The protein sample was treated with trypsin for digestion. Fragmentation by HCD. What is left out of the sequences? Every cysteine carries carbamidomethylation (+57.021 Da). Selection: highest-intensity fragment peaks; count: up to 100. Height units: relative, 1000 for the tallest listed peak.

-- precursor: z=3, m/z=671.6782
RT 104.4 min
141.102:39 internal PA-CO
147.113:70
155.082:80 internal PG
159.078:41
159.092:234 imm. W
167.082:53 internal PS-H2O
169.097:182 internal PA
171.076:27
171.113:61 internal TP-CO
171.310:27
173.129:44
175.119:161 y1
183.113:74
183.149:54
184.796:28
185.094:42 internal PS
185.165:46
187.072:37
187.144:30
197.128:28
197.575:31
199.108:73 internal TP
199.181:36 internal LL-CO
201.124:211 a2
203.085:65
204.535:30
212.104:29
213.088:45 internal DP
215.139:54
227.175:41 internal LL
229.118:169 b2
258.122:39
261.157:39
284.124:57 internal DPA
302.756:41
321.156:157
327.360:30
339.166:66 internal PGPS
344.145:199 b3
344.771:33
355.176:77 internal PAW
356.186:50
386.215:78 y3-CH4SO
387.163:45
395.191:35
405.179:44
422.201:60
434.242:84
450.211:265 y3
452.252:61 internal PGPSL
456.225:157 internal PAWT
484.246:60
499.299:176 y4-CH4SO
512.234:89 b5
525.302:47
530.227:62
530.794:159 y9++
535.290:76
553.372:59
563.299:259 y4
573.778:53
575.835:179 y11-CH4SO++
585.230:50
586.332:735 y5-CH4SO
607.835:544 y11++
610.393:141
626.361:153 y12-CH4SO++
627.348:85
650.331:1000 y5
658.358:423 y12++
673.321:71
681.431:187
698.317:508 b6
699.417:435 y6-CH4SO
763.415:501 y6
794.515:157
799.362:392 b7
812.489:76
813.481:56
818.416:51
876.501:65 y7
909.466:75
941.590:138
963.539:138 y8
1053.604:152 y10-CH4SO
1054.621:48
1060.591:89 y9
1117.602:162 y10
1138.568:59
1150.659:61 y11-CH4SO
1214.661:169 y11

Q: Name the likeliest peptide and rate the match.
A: LDDPAWTPGPSLLSLQM(ox)R (prob. 99%)

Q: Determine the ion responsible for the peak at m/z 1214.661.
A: Peak m/z 1214.661 -> y11: the last 11 residues (PGPSLLSLQMR), charge 1+.

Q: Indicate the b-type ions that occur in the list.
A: b2, b3, b5, b6 and b7.

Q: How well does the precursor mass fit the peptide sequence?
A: Error in ppm: +4.5 (calculated m/z 671.6752).

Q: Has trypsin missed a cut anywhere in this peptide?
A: No, none.